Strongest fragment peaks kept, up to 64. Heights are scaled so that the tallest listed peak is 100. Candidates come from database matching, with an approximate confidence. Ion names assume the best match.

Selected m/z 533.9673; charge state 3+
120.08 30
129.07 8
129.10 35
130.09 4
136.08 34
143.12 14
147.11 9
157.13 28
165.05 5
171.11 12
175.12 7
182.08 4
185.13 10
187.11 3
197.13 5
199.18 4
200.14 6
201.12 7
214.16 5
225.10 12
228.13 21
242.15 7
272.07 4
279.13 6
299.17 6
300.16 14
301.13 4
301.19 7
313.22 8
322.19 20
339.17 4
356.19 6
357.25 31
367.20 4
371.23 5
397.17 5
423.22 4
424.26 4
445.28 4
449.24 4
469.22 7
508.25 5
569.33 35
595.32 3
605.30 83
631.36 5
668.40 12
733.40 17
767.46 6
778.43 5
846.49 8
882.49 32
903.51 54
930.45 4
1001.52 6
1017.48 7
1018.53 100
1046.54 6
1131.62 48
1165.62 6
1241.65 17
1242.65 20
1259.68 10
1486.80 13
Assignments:
120.08: imm(F)
143.12: a2
171.11: b2
175.12: y1
200.14: a3
214.16: IQ-CO internal
228.13: b3
242.15: IQ internal
299.17: GIQ internal
322.19: y2
356.19: GGIQ internal
367.20: y6(2+)
508.25: y4
605.30: y5
733.40: y6
846.49: y7
903.51: y8
1018.53: y9
1131.62: y10
1242.65: y11-NH3
1259.68: y11
1486.80: y14
Potential peptides:
1. IGGIQLN(+0.98)GLKPGEFR: 99%
PTMs: deamidation on N7; Chemical formula: C72H118N20O21; Error: +1.3 ppm; Intensity explained: 54%; Bond coverage: 13 of 14; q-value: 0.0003; Neutral mass: 1598.880 Da; Residues the ladder does not order: G12-E13

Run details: The sample: organism: Treponema phagedenis; material: cell pellet. Proteolysis was carried out with trypsin. The experiment used Q Exactive as its mass spectrometer.